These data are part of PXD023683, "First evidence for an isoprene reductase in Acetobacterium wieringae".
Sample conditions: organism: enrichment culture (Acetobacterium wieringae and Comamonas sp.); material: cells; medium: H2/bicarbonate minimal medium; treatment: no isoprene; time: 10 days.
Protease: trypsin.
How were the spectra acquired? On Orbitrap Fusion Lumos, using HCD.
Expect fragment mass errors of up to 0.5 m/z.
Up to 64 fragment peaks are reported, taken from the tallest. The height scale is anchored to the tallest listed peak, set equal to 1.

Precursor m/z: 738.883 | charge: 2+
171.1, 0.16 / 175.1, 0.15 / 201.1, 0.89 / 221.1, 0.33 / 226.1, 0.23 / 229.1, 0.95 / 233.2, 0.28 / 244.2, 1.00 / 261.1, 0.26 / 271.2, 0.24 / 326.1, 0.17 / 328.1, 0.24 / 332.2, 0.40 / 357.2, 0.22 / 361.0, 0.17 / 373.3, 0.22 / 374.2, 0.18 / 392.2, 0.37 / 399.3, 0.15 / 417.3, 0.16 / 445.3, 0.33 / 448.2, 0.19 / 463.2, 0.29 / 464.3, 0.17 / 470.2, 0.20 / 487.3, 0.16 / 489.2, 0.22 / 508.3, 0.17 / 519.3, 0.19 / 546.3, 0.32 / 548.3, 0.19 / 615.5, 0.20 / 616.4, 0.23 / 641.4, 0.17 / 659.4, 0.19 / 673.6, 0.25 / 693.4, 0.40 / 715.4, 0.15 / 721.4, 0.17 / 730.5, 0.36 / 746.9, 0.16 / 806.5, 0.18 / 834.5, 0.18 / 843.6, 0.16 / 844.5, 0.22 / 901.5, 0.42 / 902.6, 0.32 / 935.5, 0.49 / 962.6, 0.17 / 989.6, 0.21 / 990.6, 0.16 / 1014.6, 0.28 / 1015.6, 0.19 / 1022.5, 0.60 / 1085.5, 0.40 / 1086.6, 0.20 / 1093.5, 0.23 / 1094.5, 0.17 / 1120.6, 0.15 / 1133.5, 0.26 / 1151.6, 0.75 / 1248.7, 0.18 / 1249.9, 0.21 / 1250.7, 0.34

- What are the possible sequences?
  MPYALGLDQMIPK [secure, 99%]

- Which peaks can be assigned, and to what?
    244.2 y2
  357.2 y3
  616.4 y5
  844.5 y7
  901.5 y8
  1014.6 y9
  1085.5 y10
  1248.7 y11
  673.6 y12^2
  229.1 b2
  392.2 b3
  463.2 b4
  989.6 b9
  1120.6 b10
  226.1 y2-H2O
  470.2 y4-H2O
  201.1 a2
  548.3 a5
  990.6 b9 iso1
  1015.6 y9 iso1
  1086.6 y10 iso1

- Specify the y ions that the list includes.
  y2, y3, y5, y7, y8, y9, y10, y11 and y12.